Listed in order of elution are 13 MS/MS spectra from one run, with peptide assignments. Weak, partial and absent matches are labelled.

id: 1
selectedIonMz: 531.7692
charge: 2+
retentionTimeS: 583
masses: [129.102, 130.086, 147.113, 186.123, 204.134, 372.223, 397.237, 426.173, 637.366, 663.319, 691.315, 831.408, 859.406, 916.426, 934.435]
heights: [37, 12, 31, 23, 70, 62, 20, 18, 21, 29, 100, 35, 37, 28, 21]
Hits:
  GN[Ammonia-loss]DRPPAPAGK, 70%
Fragment ions: 691.32 (b7), 204.13 (y2), 372.22 (y4), 129.10 (y1-H2O), 859.41 (b9), 831.41 (a9), 147.11 (y1), 663.32 (a7), 916.43 (b10), 186.12 (y2-H2O), 637.37 (y7), 397.24 (y8^2), 426.17 (b4), 130.09 (y1-NH3)

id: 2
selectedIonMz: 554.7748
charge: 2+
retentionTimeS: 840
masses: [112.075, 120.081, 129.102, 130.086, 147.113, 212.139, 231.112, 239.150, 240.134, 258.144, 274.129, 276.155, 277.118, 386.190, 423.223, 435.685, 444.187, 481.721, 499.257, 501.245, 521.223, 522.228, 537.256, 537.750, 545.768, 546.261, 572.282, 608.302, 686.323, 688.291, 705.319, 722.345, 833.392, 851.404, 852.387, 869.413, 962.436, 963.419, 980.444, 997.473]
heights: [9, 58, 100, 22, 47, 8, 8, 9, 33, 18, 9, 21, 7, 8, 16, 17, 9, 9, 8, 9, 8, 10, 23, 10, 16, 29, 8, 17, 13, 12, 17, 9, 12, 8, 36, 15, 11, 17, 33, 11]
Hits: unassigned

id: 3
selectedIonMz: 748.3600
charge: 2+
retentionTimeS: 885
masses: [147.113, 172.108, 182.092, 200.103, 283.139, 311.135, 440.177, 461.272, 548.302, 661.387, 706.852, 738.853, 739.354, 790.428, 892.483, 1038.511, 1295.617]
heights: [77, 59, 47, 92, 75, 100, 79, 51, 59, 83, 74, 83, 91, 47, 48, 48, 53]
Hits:
  QAGAEM[Oxidation]TELSTNVK via the M+1 peak, 99%
Theoretical neutral mass: 1493.7032 Da | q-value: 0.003
Fragment ions: 311.14 (b4-NH3), 200.10 (b2), 739.35 (prec-H2O^2+i), 661.39 (y6), 738.85 (prec-H2O^2), 440.18 (b5-NH3), 147.11 (y1), 172.11 (a2), 548.30 (y5), 1295.62 (y12), 461.27 (y4), 1038.51 (y9), 182.09 (b2-H2O), 790.43 (y7)

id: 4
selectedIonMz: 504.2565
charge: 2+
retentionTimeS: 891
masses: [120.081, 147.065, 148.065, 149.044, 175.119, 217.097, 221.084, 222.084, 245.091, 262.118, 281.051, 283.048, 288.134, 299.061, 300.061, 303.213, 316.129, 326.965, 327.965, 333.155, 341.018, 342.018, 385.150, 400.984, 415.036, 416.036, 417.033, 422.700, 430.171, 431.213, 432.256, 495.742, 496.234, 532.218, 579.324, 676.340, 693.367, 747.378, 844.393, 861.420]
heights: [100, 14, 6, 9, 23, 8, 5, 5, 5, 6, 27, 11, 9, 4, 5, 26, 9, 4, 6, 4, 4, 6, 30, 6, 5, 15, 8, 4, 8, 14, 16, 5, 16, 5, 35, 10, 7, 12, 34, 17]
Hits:
  FNAM[Oxidation]KD[Dehydrated]KR, 85%
Theoretical neutral mass: 1006.5018 Da | Error: -3.4 ppm | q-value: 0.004
Fragment ions: 120.08 (immonium F), 303.21 (y2), 175.12 (y1), 316.13 (b3-NH3), 262.12 (b2), 245.09 (b2-NH3), 495.74 (prec-NH3^2), 333.16 (b3)

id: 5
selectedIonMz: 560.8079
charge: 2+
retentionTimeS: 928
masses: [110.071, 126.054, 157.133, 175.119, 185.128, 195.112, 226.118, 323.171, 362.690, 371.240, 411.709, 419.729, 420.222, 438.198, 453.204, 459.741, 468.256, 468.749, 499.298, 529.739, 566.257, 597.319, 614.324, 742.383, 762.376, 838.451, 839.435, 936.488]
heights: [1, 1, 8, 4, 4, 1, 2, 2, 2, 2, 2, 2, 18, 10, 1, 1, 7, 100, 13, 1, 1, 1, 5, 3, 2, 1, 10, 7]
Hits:
  ALPPQN[Deamidated]GAPVR, 99%
Theoretical neutral mass: 1119.6037 Da | Error: -2.1 ppm | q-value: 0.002
Fragment ions: 468.75 (y9^2), 420.22 (y8^2), 499.30 (y5), 839.44 (y8), 438.20 (internal PPQN[Deamidated]), 157.13 (a2), 936.49 (y9), 614.32 (y6), 175.12 (y1), 185.13 (b2), 742.38 (y7), 371.24 (y3), 323.17 (internal PPQ), 226.12 (internal PQ), 411.71 (y8-NH3^2), 195.11 (internal PP), 566.26 (internal PPQN[Deamidated]GA)

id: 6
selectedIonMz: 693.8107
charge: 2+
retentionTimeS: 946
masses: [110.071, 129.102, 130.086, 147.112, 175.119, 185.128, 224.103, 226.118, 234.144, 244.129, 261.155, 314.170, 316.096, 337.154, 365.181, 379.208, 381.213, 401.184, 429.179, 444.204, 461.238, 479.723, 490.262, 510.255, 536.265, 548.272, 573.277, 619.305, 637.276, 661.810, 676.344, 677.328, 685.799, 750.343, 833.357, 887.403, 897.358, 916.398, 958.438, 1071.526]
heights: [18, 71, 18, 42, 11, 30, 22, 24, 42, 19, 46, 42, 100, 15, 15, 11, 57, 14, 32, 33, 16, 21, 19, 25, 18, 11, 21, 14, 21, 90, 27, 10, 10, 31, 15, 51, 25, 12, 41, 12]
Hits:
  AN[Ammonia-loss]M[Oxidation]LAHMETQNK, 75%
Fragment ions: 316.10 (b3), 661.81 (prec-CH4SO^2), 129.10 (y1-H2O), 887.40 (y7), 261.16 (y2), 147.11 (y1), 958.44 (y8), 444.20 (y7^2), 429.18 (b4), 750.34 (y6), 185.13 (internal LA), 897.36 (b8), 573.28 (b6-CH4SO), 637.28 (b6), 479.72 (y8^2), 490.26 (y4), 244.13 (y2-NH3), 110.07 (immonium H), 536.27 (y9^2), 130.09 (y1-NH3), 365.18 (b4-CH4SO), 833.36 (b8-CH4SO), 619.31 (y5), 401.18 (a4), 1071.53 (y9)

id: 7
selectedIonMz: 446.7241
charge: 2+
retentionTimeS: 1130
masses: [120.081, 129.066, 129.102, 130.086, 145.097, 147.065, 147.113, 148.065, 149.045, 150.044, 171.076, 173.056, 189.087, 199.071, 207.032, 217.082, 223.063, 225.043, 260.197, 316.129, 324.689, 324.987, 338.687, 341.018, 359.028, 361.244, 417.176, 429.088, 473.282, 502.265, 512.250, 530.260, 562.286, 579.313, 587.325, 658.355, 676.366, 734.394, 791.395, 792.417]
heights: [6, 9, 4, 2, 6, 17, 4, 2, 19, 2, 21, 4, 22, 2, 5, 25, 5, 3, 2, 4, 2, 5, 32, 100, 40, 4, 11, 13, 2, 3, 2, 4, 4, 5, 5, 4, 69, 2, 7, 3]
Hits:
  TDPW[Dioxidation]TLK, 90%
Theoretical neutral mass: 891.4338 Da | Error: -0.2 ppm | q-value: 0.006
Fragment ions: 676.37 (y5), 338.69 (y5^2), 217.08 (b2), 189.09 (a2), 417.18 (internal PW[Dioxidation]T), 791.40 (y6), 579.31 (y4), 361.24 (y3), 147.11 (y1), 658.36 (y5-H2O), 530.26 (internal PW[Dioxidation]TL), 562.29 (y4-NH3), 129.10 (y1-H2O), 130.09 (y1-NH3), 199.07 (b2-H2O), 260.20 (y2)

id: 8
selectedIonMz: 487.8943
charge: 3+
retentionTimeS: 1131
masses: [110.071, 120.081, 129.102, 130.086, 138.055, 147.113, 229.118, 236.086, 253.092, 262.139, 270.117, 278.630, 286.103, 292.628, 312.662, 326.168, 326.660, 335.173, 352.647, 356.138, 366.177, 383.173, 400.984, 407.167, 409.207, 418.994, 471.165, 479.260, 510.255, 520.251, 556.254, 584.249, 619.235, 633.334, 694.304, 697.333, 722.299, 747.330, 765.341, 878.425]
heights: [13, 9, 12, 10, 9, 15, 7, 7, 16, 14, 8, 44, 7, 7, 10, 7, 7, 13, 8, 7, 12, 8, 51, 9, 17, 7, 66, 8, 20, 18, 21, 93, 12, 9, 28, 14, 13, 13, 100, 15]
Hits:
  AM[Oxidation]HDIIASD[Dehydrated]TFDK, 45%
  AM[Oxidation]HDIIAS[Dehydrated]DTFDK, 40%
Fragment ions for the leading candidate: 765.34 (y7), 584.25 (b5), 471.17 (b4), 694.30 (y6), 556.25 (a5), 510.26 (y4), 520.25 (b5-CH4SO), 409.21 (y3), 253.09 (internal HD), 147.11 (y1), 878.43 (y8), 262.14 (y2), 697.33 (b6), 747.33 (y7-H2O), 110.07 (immonium H), 366.18 (internal HDI), 129.10 (y1-H2O), 130.09 (y1-NH3), 407.17 (b4-CH4SO), 120.08 (immonium F), 633.33 (b6-CH4SO), 383.17 (y7^2), 479.26 (internal HDII), 356.14 (b3), 229.12 (internal DI), 286.10 (internal SD[Dehydrated]T), 236.09 (b4^2), 292.63 (b5^2)

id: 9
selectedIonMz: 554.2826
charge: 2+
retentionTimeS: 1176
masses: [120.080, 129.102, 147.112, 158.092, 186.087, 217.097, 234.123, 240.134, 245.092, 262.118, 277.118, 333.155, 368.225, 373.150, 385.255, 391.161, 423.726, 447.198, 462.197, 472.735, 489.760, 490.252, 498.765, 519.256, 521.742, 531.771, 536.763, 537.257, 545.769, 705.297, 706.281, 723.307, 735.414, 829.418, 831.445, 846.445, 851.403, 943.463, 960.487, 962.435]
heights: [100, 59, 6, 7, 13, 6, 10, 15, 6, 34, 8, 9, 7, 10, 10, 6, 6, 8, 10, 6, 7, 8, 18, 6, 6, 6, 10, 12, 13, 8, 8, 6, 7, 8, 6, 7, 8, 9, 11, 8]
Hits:
  KQFNANFE[Dehydrated]K, 35%
Fragment ions: 120.08 (immonium F), 129.10 (y1-H2O), 240.13 (b2-NH3), 545.77 (prec-NH3^2), 373.15 (internal NFE[Dehydrated]), 333.16 (internal FNA), 962.44 (y8-NH3), 851.40 (y7), 447.20 (internal FNAN), 519.26 (y4), 147.11 (y1)

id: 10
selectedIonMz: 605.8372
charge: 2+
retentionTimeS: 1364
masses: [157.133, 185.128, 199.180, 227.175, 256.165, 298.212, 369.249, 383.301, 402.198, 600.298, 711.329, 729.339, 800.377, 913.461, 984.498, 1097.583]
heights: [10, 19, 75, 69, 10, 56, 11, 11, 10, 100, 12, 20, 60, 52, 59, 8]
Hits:
  LLALAEPTSN[Ammonia-loss]AK, 70%
Fragment ions: 600.30 (y6), 199.18 (a2), 227.18 (b2), 800.38 (y8), 984.50 (y10), 298.21 (b3), 913.46 (y9), 729.34 (y7), 185.13 (internal LA), 711.33 (y7-H2O), 369.25 (internal LALA), 157.13 (internal LA-CO), 256.17 (internal ALA), 402.20 (y4), 1097.58 (y11)

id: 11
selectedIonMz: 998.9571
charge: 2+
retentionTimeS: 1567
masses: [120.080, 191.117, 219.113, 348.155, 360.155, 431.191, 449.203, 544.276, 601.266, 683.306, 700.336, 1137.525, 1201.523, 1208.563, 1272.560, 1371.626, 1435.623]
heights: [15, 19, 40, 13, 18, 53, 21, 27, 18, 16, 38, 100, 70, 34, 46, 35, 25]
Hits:
  AFETIYAPEQM[Oxidation]PGQQDR, 90%
Theoretical neutral mass: 1995.8996 Da | Error: +0.0 ppm | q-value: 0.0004
Fragment ions: 1137.53 (y10-CH4SO), 1201.52 (y10), 431.19 (b4-H2O), 1272.56 (y11), 219.11 (b2), 700.34 (y6), 1371.63 (y12-CH4SO), 1208.56 (y11-CH4SO), 544.28 (b5-H2O), 1435.62 (y12), 449.20 (b4), 191.12 (a2), 601.27 (y10^2), 683.31 (y6-NH3), 120.08 (immonium F), 348.16 (b3)

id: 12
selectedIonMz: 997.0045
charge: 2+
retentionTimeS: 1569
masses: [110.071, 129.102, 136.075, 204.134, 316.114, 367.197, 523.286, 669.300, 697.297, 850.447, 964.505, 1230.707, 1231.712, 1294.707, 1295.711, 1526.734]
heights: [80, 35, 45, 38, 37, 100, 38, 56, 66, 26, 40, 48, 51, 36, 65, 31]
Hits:
  LDEAMHPLTLM[Oxidation]TVGVYGK via the M+2 peak, 60%
Fragment ions: 367.20 (y3), 110.07 (immonium H), 697.30 (b6), 1295.71 (y12+i), 669.30 (a6), 1231.71 (y12-CH4SO+i), 1230.71 (y12-CH4SO), 136.08 (immonium Y), 204.13 (y2), 523.29 (y5), 316.11 (internal DEA), 1294.71 (y12), 129.10 (y1-H2O)

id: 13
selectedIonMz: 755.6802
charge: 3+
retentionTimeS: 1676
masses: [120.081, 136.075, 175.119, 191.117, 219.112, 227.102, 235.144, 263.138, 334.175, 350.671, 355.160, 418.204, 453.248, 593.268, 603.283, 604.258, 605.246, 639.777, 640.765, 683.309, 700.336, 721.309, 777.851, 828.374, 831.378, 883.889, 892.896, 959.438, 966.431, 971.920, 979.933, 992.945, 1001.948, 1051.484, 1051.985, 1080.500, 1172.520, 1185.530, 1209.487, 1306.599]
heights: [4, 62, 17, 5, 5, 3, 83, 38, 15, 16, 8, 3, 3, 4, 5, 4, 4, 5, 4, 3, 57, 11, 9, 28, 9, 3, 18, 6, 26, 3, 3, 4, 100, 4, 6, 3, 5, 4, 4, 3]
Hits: unknown

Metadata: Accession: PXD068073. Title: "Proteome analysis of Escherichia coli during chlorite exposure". Sample species: Escherichia coli. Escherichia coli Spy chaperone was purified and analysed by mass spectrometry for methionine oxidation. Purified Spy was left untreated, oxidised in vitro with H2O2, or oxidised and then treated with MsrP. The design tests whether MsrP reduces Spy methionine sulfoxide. The protease used was trypsin. MS used: Orbitrap Astral.